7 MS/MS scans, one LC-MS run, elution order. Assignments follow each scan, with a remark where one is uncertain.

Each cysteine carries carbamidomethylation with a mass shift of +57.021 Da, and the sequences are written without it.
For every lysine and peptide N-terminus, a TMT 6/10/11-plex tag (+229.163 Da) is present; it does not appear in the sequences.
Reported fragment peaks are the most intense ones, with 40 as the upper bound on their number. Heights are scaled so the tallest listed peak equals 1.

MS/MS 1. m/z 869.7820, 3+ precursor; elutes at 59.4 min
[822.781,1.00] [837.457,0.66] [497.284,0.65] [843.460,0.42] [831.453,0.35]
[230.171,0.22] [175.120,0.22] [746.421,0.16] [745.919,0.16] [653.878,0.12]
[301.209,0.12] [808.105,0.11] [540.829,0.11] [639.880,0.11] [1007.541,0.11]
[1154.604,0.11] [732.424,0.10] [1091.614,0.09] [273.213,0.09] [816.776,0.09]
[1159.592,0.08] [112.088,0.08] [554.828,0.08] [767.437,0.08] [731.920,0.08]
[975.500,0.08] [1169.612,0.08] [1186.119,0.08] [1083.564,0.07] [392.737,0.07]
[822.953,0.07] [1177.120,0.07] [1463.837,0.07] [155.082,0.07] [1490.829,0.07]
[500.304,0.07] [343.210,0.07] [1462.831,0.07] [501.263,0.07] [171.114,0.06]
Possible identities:
- AAQGARPGGLPTPSPGPTTS[Phospho]PGPAR (75%)
- AAQGARPGGLPTPSPGPTT[Phospho]SPGPAR (5%)
- AAQGARPGGLPTPSPGPT[Phospho]TSPGPAR (5%)
Peaks accounted for (best match): 112.088 (R-NH3 immonium), 175.120 (y1), 230.171 (tag ion), 273.213 (a1), 301.209 (b1), 343.210 (y3), 392.737 (b6 2+), 497.284 (y5), 500.304 (b3), 554.828 (b10 2+), 653.878 (b12 2+), 745.919 (b14 2+), 746.421 (b14 2+ isotope), 767.437 (b6-NH3), 822.953 (b16 2+), 1091.614 (b10-NH3), 1462.831 (a14), 1463.837 (a14 isotope), 1490.829 (b14)

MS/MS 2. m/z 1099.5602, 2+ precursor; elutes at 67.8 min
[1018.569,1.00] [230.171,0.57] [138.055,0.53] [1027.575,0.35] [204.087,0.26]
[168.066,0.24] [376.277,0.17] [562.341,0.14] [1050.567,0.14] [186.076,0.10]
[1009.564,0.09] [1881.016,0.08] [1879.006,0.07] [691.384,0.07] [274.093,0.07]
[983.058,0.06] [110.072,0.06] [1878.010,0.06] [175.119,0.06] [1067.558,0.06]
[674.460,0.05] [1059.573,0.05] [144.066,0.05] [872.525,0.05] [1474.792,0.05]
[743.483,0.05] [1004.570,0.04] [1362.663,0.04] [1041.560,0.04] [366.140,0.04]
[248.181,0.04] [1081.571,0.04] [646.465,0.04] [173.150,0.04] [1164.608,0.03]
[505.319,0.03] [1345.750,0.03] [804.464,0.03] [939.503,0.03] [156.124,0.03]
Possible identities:
- SKS[Phospho]EM[Oxidation]NYIEGEK (90%)
- S[Phospho]KSEM[Oxidation]NYIEGEK (5%)
Peaks accounted for (best match): 230.171 (tag ion), 376.277 (y1), 505.319 (y2), 562.341 (y3), 646.465 (a2), 674.460 (b2), 691.384 (y4), 743.483 (b3-H3PO4), 804.464 (y5), 872.525 (b4-H3PO4), 1050.567 (parent-H3PO4 2+), 1067.558 (parent-CH4SO 2+), 1081.571 (y7), 1164.608 (y8-CH4SO)

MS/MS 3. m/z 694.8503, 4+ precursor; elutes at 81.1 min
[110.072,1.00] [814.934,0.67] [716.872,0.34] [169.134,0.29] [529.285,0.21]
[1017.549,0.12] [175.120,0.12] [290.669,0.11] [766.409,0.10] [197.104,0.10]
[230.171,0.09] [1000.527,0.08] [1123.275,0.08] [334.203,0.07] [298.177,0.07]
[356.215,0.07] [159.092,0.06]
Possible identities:
- ETS[Phospho]PISSHPVTWQPSKEGDR (60%)
- ET[Phospho]SPISSHPVTWQPSKEGDR (15%)
- ETSPIS[Phospho]SHPVTWQPSKEGDR (10%)
- ETSPISS[Phospho]HPVTWQPSKEGDR (5%)
Peaks accounted for (best match): 110.072 (H immonium), 159.092 (W immonium), 175.120 (y1), 230.171 (tag ion), 298.177 (int PIS), 529.285 (b3-H3PO4), 716.872 (y10 2+), 766.409 (y11 2+), 814.934 (y12 2+), 1000.527 (y7-NH3), 1017.549 (y7)

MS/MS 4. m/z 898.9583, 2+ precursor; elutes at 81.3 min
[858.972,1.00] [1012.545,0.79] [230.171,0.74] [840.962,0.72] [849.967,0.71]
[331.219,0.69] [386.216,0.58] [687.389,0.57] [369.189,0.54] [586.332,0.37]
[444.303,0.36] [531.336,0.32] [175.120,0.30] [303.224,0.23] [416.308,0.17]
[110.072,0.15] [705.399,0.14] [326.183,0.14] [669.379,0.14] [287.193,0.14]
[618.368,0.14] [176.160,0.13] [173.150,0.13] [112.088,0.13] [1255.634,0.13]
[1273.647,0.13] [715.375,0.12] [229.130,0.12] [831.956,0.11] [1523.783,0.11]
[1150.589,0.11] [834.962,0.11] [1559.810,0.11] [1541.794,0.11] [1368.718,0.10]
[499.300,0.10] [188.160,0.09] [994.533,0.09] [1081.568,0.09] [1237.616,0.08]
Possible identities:
- TISSS[Phospho]PSIESLPGGR (90%)
- TISSSPS[Phospho]IESLPGGR (5%)
Peaks accounted for (best match): 112.088 (R-NH3 immonium), 175.120 (y1), 230.171 (tag ion), 303.224 (a1), 331.219 (b1), 369.189 (y4-NH3), 386.216 (y4), 416.308 (a2), 444.303 (b2), 499.300 (y5), 531.336 (b3), 586.332 (y6), 618.368 (b4), 687.389 (b5-H3PO4), 715.375 (y7), 849.967 (parent-H3PO4 2+), 994.533 (y10-H2O), 1012.545 (y10), 1081.568 (y11-H3PO4), 1255.634 (y13-H3PO4), 1368.718 (y14-H3PO4)

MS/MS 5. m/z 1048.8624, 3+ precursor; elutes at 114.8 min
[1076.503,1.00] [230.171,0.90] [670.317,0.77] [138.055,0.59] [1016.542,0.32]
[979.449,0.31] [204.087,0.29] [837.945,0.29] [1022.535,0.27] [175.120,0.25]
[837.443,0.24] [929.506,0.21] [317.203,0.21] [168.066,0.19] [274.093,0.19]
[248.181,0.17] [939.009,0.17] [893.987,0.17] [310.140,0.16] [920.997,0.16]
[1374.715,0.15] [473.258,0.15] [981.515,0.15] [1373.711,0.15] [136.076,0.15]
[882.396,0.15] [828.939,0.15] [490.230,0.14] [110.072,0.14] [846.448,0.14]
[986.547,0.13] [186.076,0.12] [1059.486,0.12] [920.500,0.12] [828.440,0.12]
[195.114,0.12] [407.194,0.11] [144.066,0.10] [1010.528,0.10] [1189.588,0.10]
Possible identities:
- SSS[Phospho]TGNLLDKDDLALPPPDYGTSSR (45%)
- SS[Phospho]STGNLLDKDDLALPPPDYGTSSR (25%)
- SSST[Phospho]GNLLDKDDLALPPPDYGTSSR (10%)
Peaks accounted for (best match): 136.076 (Y immonium), 175.120 (y1), 195.114 (int PP), 230.171 (tag ion), 310.140 (int PPD), 317.203 (b1), 407.194 (int PPPD), 473.258 (b3-H3PO4), 490.230 (y9 2+), 670.317 (y6), 837.443 (b12-H3PO4 2+), 837.945 (b12-H3PO4 2+ isotope), 882.396 (y8), 893.987 (b13-H3PO4 2+), 929.506 (b14-H3PO4 2+), 979.449 (y9), 1059.486 (y10-NH3), 1076.503 (y10), 1189.588 (y11), 1373.711 (y13), 1374.715 (y13 isotope)

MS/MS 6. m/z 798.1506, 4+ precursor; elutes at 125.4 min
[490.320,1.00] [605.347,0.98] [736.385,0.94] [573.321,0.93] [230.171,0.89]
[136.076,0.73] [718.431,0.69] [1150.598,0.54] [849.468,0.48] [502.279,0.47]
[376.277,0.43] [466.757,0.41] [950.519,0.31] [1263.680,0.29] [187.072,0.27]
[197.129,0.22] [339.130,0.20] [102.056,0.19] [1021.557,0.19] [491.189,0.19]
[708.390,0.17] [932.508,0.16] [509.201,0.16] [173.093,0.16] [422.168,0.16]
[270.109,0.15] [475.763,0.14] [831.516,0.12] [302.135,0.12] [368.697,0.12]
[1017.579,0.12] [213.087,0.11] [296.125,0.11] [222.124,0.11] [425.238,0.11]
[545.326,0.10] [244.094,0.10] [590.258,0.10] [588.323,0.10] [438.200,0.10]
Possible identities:
- TGNAYLTAELST[Phospho]PDGSVADGEILDNK (60%)
- TGNAYLTAELSTPDGS[Phospho]VADGEILDNK (25%)
- TGNAYLTAELS[Phospho]TPDGSVADGEILDNK (15%)
Peaks accounted for (best match): 102.056 (E immonium), 136.076 (Y immonium), 173.093 (int TA), 187.072 (int AD), 213.087 (int PD), 230.171 (tag ion), 244.094 (int ADG), 270.109 (int PDG), 302.135 (int TAE), 376.277 (y1), 490.320 (y2), 502.279 (b3), 545.326 (a4), 573.321 (b4), 588.323 (y3-NH3), 605.347 (y3), 708.390 (a5), 718.431 (y4), 736.385 (b5), 831.516 (y5), 849.468 (b6), 932.508 (b7-H2O), 950.519 (b7), 1017.579 (y7), 1021.557 (b8), 1150.598 (b9), 1263.680 (b10)

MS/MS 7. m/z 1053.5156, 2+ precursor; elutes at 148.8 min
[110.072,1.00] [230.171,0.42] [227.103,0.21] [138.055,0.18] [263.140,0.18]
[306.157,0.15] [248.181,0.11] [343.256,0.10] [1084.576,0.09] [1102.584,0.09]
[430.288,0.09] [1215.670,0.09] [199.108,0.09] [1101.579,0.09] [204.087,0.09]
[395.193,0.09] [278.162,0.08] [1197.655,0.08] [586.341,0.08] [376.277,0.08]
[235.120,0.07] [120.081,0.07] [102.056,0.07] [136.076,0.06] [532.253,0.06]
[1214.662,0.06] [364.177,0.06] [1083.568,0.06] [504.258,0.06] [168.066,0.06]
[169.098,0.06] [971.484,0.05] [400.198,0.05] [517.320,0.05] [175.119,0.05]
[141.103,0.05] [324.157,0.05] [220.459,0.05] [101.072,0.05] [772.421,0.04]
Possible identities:
- LSSS[Phospho]WESLLPEPAHPF (70%)
- LSSSWES[Phospho]LLPEPAHPF (25%)
Peaks accounted for (best match): 102.056 (E immonium), 110.072 (H immonium), 120.081 (F immonium), 141.103 (int PA-CO), 169.098 (int PA), 199.108 (int PE-CO), 227.103 (int PE), 230.171 (tag ion), 235.120 (int HP), 263.140 (y2), 306.157 (int PAH), 324.157 (int PEP), 343.256 (b1), 395.193 (int PEPA), 400.198 (y3), 430.288 (b2), 517.320 (b3), 532.253 (int PEPAH), 586.341 (b4-H3PO4), 772.421 (b5-H3PO4), 1101.579 (b8-H3PO4), 1102.584 (b8-H3PO4 isotope), 1214.662 (b9-H3PO4), 1215.670 (b9-H3PO4 isotope)

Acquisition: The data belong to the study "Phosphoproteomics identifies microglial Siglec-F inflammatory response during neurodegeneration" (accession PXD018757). organism=Mus musculus. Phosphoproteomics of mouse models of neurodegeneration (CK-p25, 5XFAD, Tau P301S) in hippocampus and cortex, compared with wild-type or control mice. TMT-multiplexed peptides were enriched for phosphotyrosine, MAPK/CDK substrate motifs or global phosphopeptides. Protein digestion was performed with trypsin. Fragmentation: HCD.